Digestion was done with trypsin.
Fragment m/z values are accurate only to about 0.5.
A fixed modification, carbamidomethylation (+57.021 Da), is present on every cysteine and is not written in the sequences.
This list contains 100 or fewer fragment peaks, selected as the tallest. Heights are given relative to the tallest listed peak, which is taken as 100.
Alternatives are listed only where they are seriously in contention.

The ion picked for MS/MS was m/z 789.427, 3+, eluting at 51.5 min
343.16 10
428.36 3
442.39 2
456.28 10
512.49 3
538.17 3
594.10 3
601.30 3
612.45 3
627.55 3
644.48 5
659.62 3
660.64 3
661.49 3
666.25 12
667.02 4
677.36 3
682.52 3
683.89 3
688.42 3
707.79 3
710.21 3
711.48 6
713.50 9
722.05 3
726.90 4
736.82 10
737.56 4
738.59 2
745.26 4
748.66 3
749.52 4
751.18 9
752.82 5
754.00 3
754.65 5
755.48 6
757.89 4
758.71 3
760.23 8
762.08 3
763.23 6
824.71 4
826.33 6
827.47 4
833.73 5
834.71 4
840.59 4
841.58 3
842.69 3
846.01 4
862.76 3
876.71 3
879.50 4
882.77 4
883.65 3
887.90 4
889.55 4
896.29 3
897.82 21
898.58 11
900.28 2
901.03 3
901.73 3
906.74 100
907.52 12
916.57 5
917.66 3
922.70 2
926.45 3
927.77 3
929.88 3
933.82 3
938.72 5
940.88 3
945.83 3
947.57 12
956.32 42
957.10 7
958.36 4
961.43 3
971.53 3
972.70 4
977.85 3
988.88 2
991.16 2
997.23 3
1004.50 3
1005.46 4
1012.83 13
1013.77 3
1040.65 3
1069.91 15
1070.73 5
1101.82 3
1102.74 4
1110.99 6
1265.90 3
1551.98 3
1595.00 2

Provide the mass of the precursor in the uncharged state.
2365.259 Da; that is (m/z − 1.00728) times 3.

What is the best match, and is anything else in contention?
DINLVPTRQEVEAEKQAALNK, 0.99

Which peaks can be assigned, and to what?
b3	343.16
b4	456.28
y6	644.48
y19+++	713.50
y20+++	751.18
y16-H2O++ or y16-NH3++	897.82
y16++	906.74
y17++	956.32
y18++	1012.83
y19++	1069.91

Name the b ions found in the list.
b3 and b4.